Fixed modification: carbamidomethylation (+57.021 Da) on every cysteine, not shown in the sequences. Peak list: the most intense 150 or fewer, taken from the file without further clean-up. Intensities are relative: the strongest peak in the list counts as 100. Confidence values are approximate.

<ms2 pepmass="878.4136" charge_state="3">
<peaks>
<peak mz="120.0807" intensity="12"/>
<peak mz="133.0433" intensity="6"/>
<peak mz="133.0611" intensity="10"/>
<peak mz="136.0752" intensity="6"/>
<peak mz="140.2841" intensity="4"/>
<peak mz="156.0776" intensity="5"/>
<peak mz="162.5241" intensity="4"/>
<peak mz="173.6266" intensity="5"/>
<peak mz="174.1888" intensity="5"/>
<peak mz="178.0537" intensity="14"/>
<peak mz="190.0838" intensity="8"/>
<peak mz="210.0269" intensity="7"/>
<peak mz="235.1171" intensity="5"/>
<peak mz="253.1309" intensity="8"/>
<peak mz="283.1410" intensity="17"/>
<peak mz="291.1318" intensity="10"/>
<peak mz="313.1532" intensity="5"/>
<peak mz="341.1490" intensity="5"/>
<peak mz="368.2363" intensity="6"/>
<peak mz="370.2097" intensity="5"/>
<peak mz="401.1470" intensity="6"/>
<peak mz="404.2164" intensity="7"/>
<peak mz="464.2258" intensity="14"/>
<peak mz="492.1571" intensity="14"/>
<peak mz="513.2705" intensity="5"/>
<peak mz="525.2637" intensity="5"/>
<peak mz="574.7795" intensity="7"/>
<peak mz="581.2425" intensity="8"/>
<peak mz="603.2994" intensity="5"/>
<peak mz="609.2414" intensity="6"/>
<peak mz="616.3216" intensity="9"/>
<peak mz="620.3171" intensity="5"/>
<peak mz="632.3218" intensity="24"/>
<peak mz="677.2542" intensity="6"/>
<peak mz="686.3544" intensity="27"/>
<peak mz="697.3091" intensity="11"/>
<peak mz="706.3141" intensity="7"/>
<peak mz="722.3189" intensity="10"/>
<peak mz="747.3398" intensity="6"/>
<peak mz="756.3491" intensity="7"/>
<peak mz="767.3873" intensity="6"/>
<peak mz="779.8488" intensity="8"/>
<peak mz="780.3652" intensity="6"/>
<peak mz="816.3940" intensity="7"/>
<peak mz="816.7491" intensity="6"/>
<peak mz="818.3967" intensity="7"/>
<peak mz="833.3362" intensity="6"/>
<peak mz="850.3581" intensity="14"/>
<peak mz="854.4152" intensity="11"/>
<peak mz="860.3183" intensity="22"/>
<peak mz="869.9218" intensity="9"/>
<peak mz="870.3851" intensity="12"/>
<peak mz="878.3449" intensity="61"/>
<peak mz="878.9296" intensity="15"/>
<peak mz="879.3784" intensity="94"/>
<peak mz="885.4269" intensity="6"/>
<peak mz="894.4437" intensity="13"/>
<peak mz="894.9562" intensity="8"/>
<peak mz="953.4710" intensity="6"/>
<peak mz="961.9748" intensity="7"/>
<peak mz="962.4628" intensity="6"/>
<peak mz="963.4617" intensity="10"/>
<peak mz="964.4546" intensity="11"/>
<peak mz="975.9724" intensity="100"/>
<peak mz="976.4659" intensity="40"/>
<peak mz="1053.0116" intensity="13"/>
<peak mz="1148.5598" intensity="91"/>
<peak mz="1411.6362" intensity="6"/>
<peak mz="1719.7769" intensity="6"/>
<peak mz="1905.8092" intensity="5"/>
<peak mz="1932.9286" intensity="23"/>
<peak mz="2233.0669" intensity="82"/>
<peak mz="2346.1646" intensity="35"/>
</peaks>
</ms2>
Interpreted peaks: [(120.0807, "immonium F"), (156.0776, "y1"), (235.1171, "b2"), (253.1309, "y2"), (464.2258, "y4"), (603.2994, "b6-NH3"), (620.3171, "b6"), (697.3091, "b13-NH3(2+)"), (722.3189, "y6"), (767.3873, "b7"), (833.3362, "y7-NH3"), (850.3581, "y7"), (854.4152, "b8"), (963.4617, "y8")]
Leading candidate: HPVTGQFSPENSEFILQEEPNPH, fairly high
Formula: C117H169N31O39 | Error: -0.2 ppm | Bond coverage: 10 of 22 | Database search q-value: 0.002 | Termini: one end was not made by the enzyme

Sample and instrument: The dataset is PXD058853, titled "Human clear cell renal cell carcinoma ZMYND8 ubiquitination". The sample was obtained from Homo sapiens. The study asks how the ubiquitin ligase adaptor SPOP modifies ZMYND8 in clear cell renal cell carcinoma and drives mTOR inhibitor resistance. For this dataset, tagged ZMYND8 was co-expressed with ubiquitin and SPOP in 293T cells and immunopurified (anti-HA or anti-Flag) to map ubiquitination sites. Experimental condition: strain: HEK293T; material: cell lysate immunoprecipitate; genotype: overexpression of tagged ZMYND8, ubiquitin and SPOP. The proteins were cleaved with trypsin. Mass spectrometer used: LTQ Orbitrap Elite. Fragments with a clear isotope pattern were recalculated as singly charged ions.